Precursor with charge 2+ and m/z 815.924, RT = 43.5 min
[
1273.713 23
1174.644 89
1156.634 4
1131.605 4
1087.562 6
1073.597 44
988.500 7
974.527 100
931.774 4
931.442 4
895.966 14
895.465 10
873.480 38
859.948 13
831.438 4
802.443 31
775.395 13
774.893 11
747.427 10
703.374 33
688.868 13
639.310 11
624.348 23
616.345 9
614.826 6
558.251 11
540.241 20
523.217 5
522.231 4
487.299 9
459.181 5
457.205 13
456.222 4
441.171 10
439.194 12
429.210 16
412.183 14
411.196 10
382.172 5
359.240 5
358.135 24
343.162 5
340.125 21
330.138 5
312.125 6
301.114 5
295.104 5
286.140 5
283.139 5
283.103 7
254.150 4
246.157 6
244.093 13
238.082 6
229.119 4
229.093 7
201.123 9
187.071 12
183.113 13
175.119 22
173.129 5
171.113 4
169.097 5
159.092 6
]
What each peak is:
- 175.119: y1
- 246.157: y2
- 359.240: y3
- 487.299: y4
- 616.345: y5
- 703.374: y6
- 802.443: y7
- 873.480: y8
- 974.527: y9
- 1073.597: y10
- 1174.644: y11
- 1273.713: y12
- 229.093: b4
- 358.135: b5
- 457.205: b6
- 558.251: b7
- 1156.634: y11-H2O
- 340.125: b5-H2O
- 439.194: b6-H2O
- 540.241: b7-H2O
- 639.310: b8-H2O
- 429.210: a6
- 171.113: int AV
- 173.129: int VT-CO
- 183.113: int VT-H2O
- 187.071: int GE
- 201.123: int VT
- 229.119: int EV
- 244.093: int GGE
- 286.140: int GEV
- 301.114: int GGGE
- 343.162: int GGEV
Peptide candidates:
1) GGGGEVTVTAVSEQLAR: 99%
Mods: none; Elemental formula: C67H115N21O26; Theoretical neutral mass: 1629.8322 Da; Matched intensity: 71%; Bonds covered: 13 of 16; Source protein: ATPase (FRAAL2341, Q0RN99); Position in protein: 107-123; Taxon: Frankia alni; Measured neutral mass: 1629.833 Da; Order not fixed by the main ion series: none

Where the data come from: The specimen is from Frankia alni ACN14a. Recorded for this sample: strain: ACN14a. Digestion was done with trypsin. Spectra were acquired on Q Exactive.